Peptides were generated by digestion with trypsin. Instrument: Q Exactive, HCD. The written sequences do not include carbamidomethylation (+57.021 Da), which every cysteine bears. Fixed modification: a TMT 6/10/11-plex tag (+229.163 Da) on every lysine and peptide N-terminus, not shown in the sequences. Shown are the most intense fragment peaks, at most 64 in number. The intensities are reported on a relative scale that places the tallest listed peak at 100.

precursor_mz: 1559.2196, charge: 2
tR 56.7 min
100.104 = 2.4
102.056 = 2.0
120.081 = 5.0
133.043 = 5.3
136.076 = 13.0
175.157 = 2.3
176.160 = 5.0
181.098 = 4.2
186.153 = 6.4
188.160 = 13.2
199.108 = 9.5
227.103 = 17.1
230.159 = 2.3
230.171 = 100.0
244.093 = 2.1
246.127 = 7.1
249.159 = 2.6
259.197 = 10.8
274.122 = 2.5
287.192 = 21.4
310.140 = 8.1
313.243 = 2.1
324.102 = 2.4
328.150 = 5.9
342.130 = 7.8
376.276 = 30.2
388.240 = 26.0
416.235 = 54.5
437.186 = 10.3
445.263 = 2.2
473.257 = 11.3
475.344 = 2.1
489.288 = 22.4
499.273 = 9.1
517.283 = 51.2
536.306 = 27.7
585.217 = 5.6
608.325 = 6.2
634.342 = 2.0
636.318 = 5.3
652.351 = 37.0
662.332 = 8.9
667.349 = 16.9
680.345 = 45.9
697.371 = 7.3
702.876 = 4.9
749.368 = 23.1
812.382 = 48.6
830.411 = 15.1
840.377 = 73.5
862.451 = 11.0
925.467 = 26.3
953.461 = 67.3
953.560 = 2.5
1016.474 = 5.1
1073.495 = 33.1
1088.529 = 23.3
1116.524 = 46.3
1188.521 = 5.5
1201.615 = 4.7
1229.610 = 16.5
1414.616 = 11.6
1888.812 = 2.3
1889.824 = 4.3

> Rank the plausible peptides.
GETYCLYLPETFPEDGGEYMCK
ID confidence: 0.99

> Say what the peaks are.
E immonium at 102.056; F immonium at 120.081; C(cam) immonium at 133.043; Y immonium at 136.076; PE-28 internal at 199.108; PE internal at 227.103; tag ion at 230.171; GGE internal at 244.093; CL-28 internal at 246.127; a1 at 259.197; CL internal at 274.122; b1 at 287.192; PET-18 internal at 310.140; YC internal at 324.102; PET internal at 328.150; PED internal at 342.130; y1 at 376.276; a2 at 388.240; b2 at 416.235; YCL internal at 437.186; a3 at 489.288; b3-18 at 499.273; b3 at 517.283; y2 at 536.306; PEDGGE internal at 585.217; a4 at 652.351; b4-18 at 662.332; y3 at 667.349; b4 at 680.345; a5 at 812.382; y4 at 830.411; b5 at 840.377; a6 at 925.467; b6 at 953.461; y6 at 1016.474; y7 at 1073.495; a7 at 1088.529; b7 at 1116.524; y8 at 1188.521; a8 at 1201.615; b8 at 1229.610; y10 at 1414.616

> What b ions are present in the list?
b1, b2, b3, b4, b5, b6, b7 and b8.